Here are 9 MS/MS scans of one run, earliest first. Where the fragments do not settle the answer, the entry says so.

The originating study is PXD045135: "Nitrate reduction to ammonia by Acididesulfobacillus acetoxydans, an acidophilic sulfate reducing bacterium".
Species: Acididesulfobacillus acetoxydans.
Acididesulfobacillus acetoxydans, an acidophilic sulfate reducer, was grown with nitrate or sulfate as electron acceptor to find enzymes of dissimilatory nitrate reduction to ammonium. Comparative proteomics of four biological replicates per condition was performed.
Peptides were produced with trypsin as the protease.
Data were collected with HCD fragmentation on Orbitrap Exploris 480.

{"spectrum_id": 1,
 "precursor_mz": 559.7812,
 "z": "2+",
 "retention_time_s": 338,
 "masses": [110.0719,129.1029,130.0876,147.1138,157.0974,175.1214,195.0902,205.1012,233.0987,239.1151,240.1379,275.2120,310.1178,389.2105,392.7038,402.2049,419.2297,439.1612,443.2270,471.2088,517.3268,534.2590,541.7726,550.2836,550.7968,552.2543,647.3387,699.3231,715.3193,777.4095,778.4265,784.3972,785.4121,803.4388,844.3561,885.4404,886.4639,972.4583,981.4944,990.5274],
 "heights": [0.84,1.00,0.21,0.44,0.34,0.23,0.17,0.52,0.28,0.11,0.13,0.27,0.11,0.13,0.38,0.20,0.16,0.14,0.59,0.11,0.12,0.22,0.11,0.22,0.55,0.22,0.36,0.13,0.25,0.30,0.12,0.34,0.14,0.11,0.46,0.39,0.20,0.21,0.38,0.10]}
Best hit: TMTHIDQGSK selected as M+1 - very likely
Peak labels:
147.1138	y1
419.2297	y4
534.2590	y5
647.3387	y6
784.3972	y7
392.7038	y7 2+
885.4404	y8
443.2270	y8 2+
233.0987	b2
471.2088	b4
699.3231	b6
129.1029	y1-H2O
130.0876	y1-NH3
402.2049	y4-NH3
205.1012	a2
239.1151	internal TH
110.0719	immonium H

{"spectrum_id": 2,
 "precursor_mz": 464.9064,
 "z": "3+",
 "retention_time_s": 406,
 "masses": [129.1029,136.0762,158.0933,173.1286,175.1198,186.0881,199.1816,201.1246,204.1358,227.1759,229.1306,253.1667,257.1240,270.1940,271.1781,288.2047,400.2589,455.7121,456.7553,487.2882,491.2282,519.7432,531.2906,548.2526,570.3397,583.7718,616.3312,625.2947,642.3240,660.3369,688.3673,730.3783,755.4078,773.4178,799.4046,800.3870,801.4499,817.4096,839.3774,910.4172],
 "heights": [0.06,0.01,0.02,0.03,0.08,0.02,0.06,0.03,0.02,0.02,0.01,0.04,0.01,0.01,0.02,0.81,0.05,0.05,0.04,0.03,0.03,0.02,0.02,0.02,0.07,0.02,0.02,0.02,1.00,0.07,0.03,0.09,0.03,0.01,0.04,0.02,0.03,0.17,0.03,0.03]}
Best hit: LIAGGAASH[Oxidation]SEHAR - long shot / LIAGGAASHSEH[Oxidation]AR - long shot
The peaks do not settle the modification site.
Peak labels for the first candidate:
175.1198	y1
839.3774	y7
910.4172	y8
455.7121	y8 2+
491.2282	y9 2+
519.7432	y10 2+
548.2526	y11 2+
583.7718	y12 2+
227.1759	b2
158.0933	y1-NH3
229.1306	y2-NH3
199.1816	a2

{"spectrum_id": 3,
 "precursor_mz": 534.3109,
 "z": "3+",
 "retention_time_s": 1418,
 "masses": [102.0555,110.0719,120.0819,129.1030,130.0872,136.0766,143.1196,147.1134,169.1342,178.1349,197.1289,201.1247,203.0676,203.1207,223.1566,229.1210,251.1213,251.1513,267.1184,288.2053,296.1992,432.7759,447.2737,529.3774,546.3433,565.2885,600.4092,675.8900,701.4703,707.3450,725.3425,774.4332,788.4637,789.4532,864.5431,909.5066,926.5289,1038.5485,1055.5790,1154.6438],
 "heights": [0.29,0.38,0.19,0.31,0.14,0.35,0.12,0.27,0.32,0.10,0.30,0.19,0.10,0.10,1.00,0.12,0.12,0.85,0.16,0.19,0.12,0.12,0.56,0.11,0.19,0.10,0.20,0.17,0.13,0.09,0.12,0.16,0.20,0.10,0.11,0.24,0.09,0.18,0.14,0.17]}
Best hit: HIPVVEQT[Dehydrated]DAGLLVK - toss-up / HIPVVEQTD[Dehydrated]AGLLVK - long shot
The peaks do not settle the modification site.
Peak labels for the first candidate:
147.1134	y1
529.3774	y5
600.4092	y6
926.5289	y9
1055.5790	y10
1154.6438	y11
675.8900	y13 2+
251.1513	b2
447.2737	b4
546.3433	b5
565.2885	b11 2+
129.1030	y1-H2O
130.0872	y1-NH3
909.5066	y9-NH3
1038.5485	y10-NH3
223.1566	a2
169.1342	internal PV-CO
197.1289	internal PV
201.1247	internal VE-CO
229.1210	internal VE
296.1992	internal PVV
102.0555	immonium E
110.0719	immonium H

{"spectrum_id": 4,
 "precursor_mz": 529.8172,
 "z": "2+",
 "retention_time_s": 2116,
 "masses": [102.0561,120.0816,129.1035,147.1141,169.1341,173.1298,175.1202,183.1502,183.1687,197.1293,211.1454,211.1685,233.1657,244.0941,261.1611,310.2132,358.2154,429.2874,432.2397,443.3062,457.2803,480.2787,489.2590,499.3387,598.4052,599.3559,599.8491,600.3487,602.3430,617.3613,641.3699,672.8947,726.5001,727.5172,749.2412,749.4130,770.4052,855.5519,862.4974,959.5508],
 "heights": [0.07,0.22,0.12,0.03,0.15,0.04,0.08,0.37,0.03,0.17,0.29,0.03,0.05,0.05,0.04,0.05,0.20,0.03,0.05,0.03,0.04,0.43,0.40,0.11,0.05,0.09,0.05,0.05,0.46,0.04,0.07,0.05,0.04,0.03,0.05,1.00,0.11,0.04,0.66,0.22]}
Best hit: VPLFIGWAR - near certain
Peak labels:
175.1202	y1
432.2397	y3
489.2590	y4
602.3430	y5
749.4130	y6
862.4974	y7
959.5508	y8
480.2787	y8 2+
197.1293	b2
310.2132	b3
457.2803	b4
169.1341	a2
429.2874	a4
183.1502	internal PL-CO
211.1454	internal PL
233.1657	internal LF-CO
261.1611	internal LF
358.2154	internal PLF
120.0816	immonium F

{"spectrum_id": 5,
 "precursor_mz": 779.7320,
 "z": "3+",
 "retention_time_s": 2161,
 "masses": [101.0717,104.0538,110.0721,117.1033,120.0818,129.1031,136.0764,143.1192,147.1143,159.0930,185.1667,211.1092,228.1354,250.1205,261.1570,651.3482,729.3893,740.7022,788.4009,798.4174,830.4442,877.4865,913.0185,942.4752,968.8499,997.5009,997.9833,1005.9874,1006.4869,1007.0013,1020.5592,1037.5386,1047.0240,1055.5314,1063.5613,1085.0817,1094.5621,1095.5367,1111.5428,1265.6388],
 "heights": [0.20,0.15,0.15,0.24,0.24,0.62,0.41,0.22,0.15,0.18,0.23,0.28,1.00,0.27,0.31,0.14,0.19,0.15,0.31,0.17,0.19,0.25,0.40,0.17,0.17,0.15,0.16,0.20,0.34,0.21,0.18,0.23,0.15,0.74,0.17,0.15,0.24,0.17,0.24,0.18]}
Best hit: VQVQEERDH[Oxidation]ALAFFNYLNK - long shot
Peak labels:
147.1143	y1
261.1570	y2
651.3482	y5
798.4174	y6
1005.9874	y16 2+
1055.5314	y17 2+
228.1354	b2
129.1031	y1-H2O
211.1092	b2-NH3
101.0717	immonium Q
110.0721	immonium H
120.0818	immonium F
136.0764	immonium Y
1006.4869	y16 2+ 13C

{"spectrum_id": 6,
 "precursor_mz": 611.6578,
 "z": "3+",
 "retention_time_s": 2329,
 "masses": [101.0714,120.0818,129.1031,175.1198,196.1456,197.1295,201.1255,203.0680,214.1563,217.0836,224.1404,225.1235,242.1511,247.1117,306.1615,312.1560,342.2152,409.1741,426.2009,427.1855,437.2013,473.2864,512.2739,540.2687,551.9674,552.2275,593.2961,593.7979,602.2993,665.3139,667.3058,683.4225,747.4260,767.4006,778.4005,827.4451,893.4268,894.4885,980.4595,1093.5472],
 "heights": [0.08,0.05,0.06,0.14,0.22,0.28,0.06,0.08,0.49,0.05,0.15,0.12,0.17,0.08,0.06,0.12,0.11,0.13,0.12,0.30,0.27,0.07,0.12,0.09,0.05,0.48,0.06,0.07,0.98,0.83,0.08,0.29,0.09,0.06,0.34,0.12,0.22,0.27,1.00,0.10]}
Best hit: VDDILDDYSIPLGQIR selected as M+1 - toss-up
Peak labels:
175.1198	y1
473.2864	y4
683.4225	y6
342.2152	y6 2+
101.0714	immonium Q

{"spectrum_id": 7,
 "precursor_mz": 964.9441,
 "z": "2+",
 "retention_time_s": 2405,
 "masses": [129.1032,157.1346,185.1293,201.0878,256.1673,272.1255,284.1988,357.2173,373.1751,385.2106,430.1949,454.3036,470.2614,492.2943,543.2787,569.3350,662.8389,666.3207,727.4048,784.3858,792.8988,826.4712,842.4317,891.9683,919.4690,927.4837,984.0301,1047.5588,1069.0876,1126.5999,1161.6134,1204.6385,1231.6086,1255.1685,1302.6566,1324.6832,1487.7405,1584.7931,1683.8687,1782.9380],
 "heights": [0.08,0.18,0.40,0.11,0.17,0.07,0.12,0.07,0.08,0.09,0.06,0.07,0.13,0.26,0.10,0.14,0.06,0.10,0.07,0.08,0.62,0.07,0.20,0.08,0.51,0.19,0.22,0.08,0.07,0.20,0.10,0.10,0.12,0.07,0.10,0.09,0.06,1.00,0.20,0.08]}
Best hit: MW[Dioxidation]NYASEEDAILDALR - long shot / M[Dioxidation]WNYASEEDAILDALR - long shot
The peaks do not settle the modification site.
Peak labels for the first candidate:
1231.6086	y11
1302.6566	y12
569.3350	y5-H2O

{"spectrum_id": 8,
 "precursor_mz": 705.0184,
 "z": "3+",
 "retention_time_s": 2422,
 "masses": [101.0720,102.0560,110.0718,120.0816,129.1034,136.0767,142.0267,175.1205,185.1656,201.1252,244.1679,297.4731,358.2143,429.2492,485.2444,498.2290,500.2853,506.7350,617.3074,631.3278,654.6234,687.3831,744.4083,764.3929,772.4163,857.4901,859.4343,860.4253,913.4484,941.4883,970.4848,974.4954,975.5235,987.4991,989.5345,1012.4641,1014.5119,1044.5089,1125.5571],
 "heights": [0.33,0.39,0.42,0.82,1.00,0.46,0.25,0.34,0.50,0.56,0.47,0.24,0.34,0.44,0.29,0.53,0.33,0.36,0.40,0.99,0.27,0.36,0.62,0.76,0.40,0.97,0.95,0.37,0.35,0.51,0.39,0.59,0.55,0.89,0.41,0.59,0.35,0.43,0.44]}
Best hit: MRFTLDM[Oxidation]TLQDIMAANPK selected as M+1 - very likely
Peak labels:
244.1679	y2
358.2143	y3
429.2492	y4
500.2853	y5
631.3278	y6
744.4083	y7
859.4343	y8
987.4991	y9
764.3929	b6
1012.4641	b8
506.7350	b8 2+
1125.5571	b9
129.1034	y1-H2O
970.4848	y9-NH3
485.2444	y9-H2O 2+
498.2290	b8-NH3 2+
101.0720	immonium Q
120.0816	immonium F

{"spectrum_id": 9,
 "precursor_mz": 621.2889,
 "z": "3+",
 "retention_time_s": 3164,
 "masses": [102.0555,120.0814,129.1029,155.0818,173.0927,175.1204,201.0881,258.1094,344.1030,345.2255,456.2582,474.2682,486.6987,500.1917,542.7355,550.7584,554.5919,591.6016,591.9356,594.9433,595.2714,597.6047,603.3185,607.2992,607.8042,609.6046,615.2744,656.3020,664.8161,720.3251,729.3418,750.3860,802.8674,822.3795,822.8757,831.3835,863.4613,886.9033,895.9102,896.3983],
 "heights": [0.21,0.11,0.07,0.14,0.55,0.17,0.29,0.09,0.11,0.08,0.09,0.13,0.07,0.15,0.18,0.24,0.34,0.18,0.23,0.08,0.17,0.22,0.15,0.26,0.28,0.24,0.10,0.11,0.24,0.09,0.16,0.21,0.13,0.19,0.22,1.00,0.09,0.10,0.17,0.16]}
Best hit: no confident match